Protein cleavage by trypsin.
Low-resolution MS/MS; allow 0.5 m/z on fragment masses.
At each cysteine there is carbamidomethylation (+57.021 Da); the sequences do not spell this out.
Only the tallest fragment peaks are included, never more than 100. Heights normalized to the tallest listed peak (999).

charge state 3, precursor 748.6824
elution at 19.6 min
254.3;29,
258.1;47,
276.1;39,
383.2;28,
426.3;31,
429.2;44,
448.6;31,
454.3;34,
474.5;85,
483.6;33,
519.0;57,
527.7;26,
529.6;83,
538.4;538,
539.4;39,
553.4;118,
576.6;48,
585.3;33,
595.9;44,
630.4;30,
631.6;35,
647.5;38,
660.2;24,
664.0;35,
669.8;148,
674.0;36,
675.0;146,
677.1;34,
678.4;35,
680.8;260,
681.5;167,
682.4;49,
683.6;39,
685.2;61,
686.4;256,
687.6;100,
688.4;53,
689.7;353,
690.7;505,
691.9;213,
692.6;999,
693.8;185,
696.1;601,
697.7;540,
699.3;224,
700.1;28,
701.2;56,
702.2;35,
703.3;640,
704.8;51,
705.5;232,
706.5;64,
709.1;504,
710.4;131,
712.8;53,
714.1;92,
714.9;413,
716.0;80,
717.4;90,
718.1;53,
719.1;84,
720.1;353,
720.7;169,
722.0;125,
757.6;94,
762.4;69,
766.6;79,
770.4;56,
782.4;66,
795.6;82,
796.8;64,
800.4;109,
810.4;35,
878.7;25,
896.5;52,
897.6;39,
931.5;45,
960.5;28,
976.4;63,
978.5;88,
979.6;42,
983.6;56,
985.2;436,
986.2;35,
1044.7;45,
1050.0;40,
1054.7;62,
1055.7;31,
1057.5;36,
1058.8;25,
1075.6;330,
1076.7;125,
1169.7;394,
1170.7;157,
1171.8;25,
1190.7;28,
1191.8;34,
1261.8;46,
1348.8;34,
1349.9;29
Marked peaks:
276.1: y2 +EK
647.5: y5 +QKD
762.4: y6 +D
978.5: y8 +SE
1075.6: y9 +P
538.4: y9^2
1190.7: y10 +D
595.9: y10^2
1261.8: y11 +A
631.6: y11^2
675.0: y12^2 +S
782.4: y14^2 +NT
931.5: y17^2 +AVQ
1044.7: y19^2 +PE
254.3: b2 +RP
383.2: b3 +E
454.3: b4 +A
553.4: b5 +V
681.5: b6 +Q
795.6: b7 +N
896.5: b8 +T
983.6: b9 +S
1054.7: b10 +A
1169.7: b11 +D
985.2: b18^2
630.4: y5-17
960.5: y8-18
682.4: b6+i
979.6: y8+i
1055.7: b10+i
1076.7: y9+i
1170.7: b11+i
Suggested sequence: RPEAVQNTSADPSEDQKDEK - firm, 99%
Mods: none | Formula: C90H146N28O39 | Monoisotopic mass: 2243.0302 Da | Precursor mass error: -2.1 ppm | Explained intensity: 27% | Organism: Rattus norvegicus | Observed mass: 2243.025 Da | Residues the ladder does not order: S13-E14, Q16-D18, E19-K20